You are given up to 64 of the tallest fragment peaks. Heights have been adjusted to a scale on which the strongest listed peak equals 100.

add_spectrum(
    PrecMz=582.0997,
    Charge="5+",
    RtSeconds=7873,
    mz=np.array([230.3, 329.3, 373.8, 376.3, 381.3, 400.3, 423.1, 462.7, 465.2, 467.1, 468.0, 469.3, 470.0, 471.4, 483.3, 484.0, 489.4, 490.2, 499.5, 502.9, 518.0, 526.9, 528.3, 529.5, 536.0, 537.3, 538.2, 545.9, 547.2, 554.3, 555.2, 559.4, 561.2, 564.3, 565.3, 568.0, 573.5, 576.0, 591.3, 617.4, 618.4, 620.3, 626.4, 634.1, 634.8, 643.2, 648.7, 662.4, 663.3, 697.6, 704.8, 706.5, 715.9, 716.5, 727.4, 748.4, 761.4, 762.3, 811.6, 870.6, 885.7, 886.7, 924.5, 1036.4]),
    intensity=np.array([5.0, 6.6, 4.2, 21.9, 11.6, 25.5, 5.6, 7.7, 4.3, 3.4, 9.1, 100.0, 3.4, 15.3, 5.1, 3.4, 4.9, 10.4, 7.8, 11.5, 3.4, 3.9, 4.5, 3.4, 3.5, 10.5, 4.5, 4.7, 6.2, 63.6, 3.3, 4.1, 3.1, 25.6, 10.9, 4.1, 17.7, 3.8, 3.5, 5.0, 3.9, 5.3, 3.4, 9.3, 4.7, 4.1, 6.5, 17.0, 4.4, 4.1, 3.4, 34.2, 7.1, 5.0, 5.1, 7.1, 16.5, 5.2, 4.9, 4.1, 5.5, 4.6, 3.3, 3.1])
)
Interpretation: (tmt)-GFEVVYMTEPIDEYC(cam)VQQLK(tmt)
Estimated confidence: confident
Mods: a TMT 6/10/11-plex tag on the N-terminus, carbamidomethylation on C15 and a TMT 6/10/11-plex tag on K20; Precursor mass error: -0.9 ppm; Intensity explained: 25%; Backbone bonds with an ion: 9 of 19; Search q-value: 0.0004; Observed mass: 2905.462 Da; Residues the ladder does not order: G1-V4, M7-E9, P10-I11, D12-Y14, C15-Q17
Fragment annotation: 706.5 y9^2, 376.3 y1, 662.4 b4, 761.4 b5, 471.4 y2-H2O, 381.3 b5^2, 502.9 y6^2, 762.3 b5 13C, 617.4 y3, 489.4 y2, 811.6 y11^2, 663.3 b4 13C, 924.5 b6

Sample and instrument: The sample comes from Homo sapiens. Experimental condition: fraction: 5. The proteins underwent trypsin digestion. Mass spectrometer Orbitrap Fusion Lumos, fragmentation CID. Fragments were measured at unit resolution, so match them within 0.5 m/z.